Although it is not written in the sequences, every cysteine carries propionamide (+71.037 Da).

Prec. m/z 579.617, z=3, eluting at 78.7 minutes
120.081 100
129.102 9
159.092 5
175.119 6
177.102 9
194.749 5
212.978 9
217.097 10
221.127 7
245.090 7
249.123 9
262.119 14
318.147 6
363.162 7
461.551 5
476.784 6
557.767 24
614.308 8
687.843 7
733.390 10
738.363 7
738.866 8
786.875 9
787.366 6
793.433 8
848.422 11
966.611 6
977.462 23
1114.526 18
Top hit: FNTFIHEDLW(diox)NIR
Reliability: 85%
Modified residues: dioxidation on W10; Elemental formula: C80H113N21O23; Theoretical neutral mass: 1735.8318 Da; From protein: Ribonuclease 4 (RNASE4, P15467); Residues: 70-82; Protein's organism: Bos taurus; Order not shown by the fragments: F1-N2, L9-I12
Ions assigned:
120.081: imm F
557.767: y8^2+
977.462: y7
1114.526: y8
262.119: b2
848.422: y6
733.390: y5
786.875: y12-NH3^2+
249.123: TF internal
614.308: y9^2+
738.866: y11^2+ isotope
738.363: y11^2+
221.127: TF-CO internal
687.843: y10^2+
245.090: b2-NH3
363.162: b3
175.119: y1
159.092: imm W

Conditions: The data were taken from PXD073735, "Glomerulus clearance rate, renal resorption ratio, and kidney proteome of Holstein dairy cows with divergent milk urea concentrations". Material from Bos taurus was analysed. Sample conditions: strain: German Holstein; material: kidney cortex and medulla; medium: total mixed ration, 15% crude protein. Enzyme: trypsin. Recorded on Q Exactive HF.